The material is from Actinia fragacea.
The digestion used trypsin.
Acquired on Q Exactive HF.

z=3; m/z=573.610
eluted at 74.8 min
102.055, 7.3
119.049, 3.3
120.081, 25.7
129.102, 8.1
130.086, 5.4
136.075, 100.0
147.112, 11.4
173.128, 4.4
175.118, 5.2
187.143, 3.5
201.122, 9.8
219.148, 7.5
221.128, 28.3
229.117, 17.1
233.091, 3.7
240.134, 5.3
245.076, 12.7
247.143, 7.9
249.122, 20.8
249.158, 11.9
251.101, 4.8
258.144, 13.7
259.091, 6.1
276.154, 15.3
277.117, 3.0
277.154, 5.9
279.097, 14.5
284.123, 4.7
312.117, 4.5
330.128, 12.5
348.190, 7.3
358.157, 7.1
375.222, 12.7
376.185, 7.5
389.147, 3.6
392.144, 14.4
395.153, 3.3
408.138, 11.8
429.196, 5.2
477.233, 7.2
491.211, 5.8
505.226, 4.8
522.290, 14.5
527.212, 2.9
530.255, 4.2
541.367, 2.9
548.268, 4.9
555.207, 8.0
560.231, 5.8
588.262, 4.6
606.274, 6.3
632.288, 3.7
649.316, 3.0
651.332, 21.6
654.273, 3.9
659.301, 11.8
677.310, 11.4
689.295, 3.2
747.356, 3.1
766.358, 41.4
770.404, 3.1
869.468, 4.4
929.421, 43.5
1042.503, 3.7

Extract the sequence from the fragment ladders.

The 3+ precursor ion, m/z 573.610, has neutral mass 1717.808 Da.

The y ions, taken from the C-terminus, build up from water plus a proton (19.018):
y1 147.112: +128.094 = K
y2 276.154: +129.042 = E
y3 375.222: +99.068 = V
y4 522.290: +147.068 = F
y5 651.332: +129.042 = E
y6 766.358: +115.026 = D
y7 929.421: +163.063 = Y
y8 1042.503: +113.082 = L/I
MH+ exceeds the last y ion by 676.31, corresponding to a stretch that the mass alone does not identify

Reading the b ions from the N-terminus, with a proton (1.007) as the start:
b2 249.122: +248.115 = a gap, perhaps F + T
b3 348.190: +99.068 = V
b4 477.233: +129.043 = E
b5 606.274: +129.041 = E
b6 677.310: +71.036 = A

These singly charged ions give only part of the sequence: [248.115 Da]VEEALYDEFVEK. I and L are not distinguished.

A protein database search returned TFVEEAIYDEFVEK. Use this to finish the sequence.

248.115 = TF (calculated 248.116)
Whole peptide: calculated 1717.809 Da, measured 1717.808.

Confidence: 0.99
Fragment ions:
147.112 → y1
276.154 → y2
375.222 → y3
522.290 → y4
651.332 → y5
766.358 → y6
929.421 → y7
1042.503 → y8
249.122 → b2
348.190 → b3
477.233 → b4
606.274 → b5
677.310 → b6
129.102 → y1-H2O
130.086 → y1-NH3
258.144 → y2-H2O
548.268 → y9-H2O²⁺
588.262 → b5-H2O
659.301 → b6-H2O
221.128 → a2
649.316 → a6
201.122 → internal-VE-CO
219.148 → internal-FV-CO
229.117 → internal-VE
245.076 → internal-DE
247.143 → internal-FV
249.158 → internal-IY-CO
251.101 → internal-YD-CO
259.091 → internal-EE
277.117 → internal-EF
277.154 → internal-IY
279.097 → internal-YD
312.117 → internal-EEA-H2O
330.128 → internal-EEA
358.157 → internal-VEE
376.185 → internal-FVE
392.144 → internal-DEF
408.138 → internal-YDE
429.196 → internal-VEEA
491.211 → internal-DEFV
505.226 → internal-FVEE
555.207 → internal-YDEF
102.055 → imm. E
120.081 → imm. F
136.075 → imm. Y